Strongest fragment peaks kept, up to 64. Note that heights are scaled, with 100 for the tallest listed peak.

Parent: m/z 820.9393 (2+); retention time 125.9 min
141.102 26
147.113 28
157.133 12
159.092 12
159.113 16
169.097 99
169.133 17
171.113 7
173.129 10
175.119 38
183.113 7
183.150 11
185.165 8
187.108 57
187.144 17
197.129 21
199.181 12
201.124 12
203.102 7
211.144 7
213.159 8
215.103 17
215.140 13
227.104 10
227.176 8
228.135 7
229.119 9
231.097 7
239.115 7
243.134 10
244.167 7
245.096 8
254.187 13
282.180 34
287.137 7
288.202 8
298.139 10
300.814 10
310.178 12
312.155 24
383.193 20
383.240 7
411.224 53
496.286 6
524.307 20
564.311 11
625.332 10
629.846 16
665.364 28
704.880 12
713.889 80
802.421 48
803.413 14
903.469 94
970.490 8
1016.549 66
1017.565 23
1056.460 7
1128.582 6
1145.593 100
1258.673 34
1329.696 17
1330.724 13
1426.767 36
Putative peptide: DVPAIEITHTFLER (almost certain, 99%)
Monoisotopic mass: 1639.8570 Da; Precursor error: +4.3 ppm; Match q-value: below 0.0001; Measured neutral mass: 1639.864 Da
Annotation:
m/z 175.119: y1+
m/z 564.311: y4+
m/z 665.364: y5+
m/z 802.421: y6+
m/z 903.469: y7+
m/z 1016.549: y8+
m/z 1145.593: y9+
m/z 1258.673: y10+
m/z 629.846: y10++
m/z 1329.696: y11+
m/z 1426.767: y12+
m/z 713.889: y12++
m/z 215.103: b2+
m/z 312.155: b3+
m/z 383.193: b4+
m/z 496.286: b5+
m/z 287.137: y2-NH3+
m/z 1128.582: y9-NH3+
m/z 704.880: y12-H2O++
m/z 187.108: a2+
m/z 141.102: internal-PA-CO
m/z 169.097: internal-PA
m/z 169.133: internal-VP-CO
m/z 187.144: internal-IT-CO
m/z 197.129: internal-VP
m/z 215.140: internal-IT
m/z 239.115: internal-TH
m/z 243.134: internal-IE
m/z 282.180: internal-PAI
m/z 411.224: internal-PAIE
m/z 524.307: internal-PAIEI

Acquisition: Sample: Rattus norvegicus. Sample conditions: strain: Sprague-Dawley; material: liver; treatment: disulfiram; dose: 100 mg/kg body weight; medium: standard diet; time: 12 weeks. The digesting enzyme was trypsin. Run on Q Exactive, fragmented with HCD.